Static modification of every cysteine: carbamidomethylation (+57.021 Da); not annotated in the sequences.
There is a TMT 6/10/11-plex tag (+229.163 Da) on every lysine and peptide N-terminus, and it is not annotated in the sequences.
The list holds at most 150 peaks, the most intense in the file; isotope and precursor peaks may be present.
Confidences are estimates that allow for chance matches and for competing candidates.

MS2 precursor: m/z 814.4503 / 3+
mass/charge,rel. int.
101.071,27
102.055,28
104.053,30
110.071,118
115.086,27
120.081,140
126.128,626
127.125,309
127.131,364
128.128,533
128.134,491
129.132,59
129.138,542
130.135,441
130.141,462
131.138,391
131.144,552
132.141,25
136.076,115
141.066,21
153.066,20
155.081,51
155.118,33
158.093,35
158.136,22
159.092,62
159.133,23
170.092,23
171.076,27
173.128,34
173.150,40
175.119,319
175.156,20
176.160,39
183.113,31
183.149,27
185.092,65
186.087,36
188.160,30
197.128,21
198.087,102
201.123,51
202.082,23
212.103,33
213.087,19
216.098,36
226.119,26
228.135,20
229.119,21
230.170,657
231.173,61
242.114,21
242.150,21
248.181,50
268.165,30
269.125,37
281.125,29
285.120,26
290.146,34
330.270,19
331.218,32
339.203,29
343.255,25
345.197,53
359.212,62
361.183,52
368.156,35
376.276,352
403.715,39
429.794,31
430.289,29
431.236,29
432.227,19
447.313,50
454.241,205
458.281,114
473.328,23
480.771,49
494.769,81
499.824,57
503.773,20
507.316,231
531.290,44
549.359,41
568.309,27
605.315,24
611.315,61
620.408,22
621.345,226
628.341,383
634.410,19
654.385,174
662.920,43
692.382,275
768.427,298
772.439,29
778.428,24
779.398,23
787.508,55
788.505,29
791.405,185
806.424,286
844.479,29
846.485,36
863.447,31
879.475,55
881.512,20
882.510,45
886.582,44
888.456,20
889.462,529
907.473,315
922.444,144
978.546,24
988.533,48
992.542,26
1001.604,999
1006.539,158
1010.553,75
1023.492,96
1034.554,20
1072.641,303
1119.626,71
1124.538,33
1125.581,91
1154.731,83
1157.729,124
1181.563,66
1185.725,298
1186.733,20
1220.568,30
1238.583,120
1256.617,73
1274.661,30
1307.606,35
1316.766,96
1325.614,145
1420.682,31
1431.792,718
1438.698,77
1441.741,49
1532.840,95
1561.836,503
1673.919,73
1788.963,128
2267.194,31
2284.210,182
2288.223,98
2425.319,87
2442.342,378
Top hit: EAKVDALMDEINFMK, 99%
Mods: only the fixed ones
Chemical formula: C100[13C]12H184N21[15N]3O31S2
Precursor mass error: -1.0 ppm
Matched intensity: 54%
Specificity: one end was not made by the enzyme
Order taken from the database: A2-K3
Explained peaks: 102.055 -> imm. E, 104.053 -> imm. M, 120.081 -> imm. F, 126.128 -> tag reporter, 127.125 -> tag reporter, 127.131 -> tag reporter, 128.128 -> tag reporter, 128.134 -> tag reporter, 129.132 -> tag reporter, 129.138 -> tag reporter, 130.135 -> tag reporter, 130.141 -> tag reporter, 131.138 -> tag reporter, 131.144 -> tag reporter, 132.141 -> tag reporter 13C, 230.170 -> cleaved tag, 231.173 -> cleaved tag 13C, 331.218 -> a1, 359.212 -> b1, 376.276 -> y1, 507.316 -> y2, 654.385 -> y3, 768.427 -> y4, 787.508 -> b3, 788.505 -> b3 13C, 881.512 -> y5, 886.582 -> b4, 992.542 -> y6-H2O, 1001.604 -> b5, 1010.553 -> y6, 1072.641 -> b6, 1125.581 -> y7, 1157.729 -> a7, 1185.725 -> b7, 1186.733 -> b7 13C, 1256.617 -> y8, 1316.766 -> b8, 1431.792 -> b9, 1673.919 -> b11

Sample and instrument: The material is from Homo sapiens. Enzyme: trypsin. Instrument used: Q Exactive HF-X. The peak lists were processed by MaxQuant, which moves fragments of known charge to their 1+ m/z.